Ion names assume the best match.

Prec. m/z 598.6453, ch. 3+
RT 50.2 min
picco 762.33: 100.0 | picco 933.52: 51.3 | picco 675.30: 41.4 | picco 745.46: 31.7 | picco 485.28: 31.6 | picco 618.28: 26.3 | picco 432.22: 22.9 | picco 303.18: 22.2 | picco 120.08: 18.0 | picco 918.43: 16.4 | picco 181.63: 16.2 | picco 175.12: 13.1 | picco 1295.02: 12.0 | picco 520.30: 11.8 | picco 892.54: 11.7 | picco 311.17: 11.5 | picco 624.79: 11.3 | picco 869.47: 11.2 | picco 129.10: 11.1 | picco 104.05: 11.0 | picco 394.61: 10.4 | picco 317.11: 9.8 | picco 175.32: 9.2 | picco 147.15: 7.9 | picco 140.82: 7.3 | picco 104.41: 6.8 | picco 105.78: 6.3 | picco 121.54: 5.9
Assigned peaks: 175.12 is y(1), 303.18 is y(3), 432.22 is y(4), 618.28 is y(6), 675.30 is y(7), 762.33 is y(8), 918.43 is y(10), 745.46 is b(7), 933.52 is b(9), 104.05 is imm(M)
Candidate sequences:
* KGLLYLGMGVSGGEEGAR, probability 99%
PTMs: none
Monoisotopic mass: 1792.9142 Da
Precursor mass error: -0.1 ppm
Intensity explained: 62%
Bonds covered: 9 of 17
Stretches of unproven order: K1-G7, G13-E14, G16-A17

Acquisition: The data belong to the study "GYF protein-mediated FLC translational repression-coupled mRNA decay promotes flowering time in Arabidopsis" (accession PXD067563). Derived from Arabidopsis thaliana. Sample conditions: material: seedlings; time: 1 week old; genotype: wild type; treatment: GFP-Trap pull-down; extract: GFP-Trap immunoprecipitate, on-bead digest. Proteins were proteolysed with trypsin. Measured on Orbitrap Eclipse (HCD).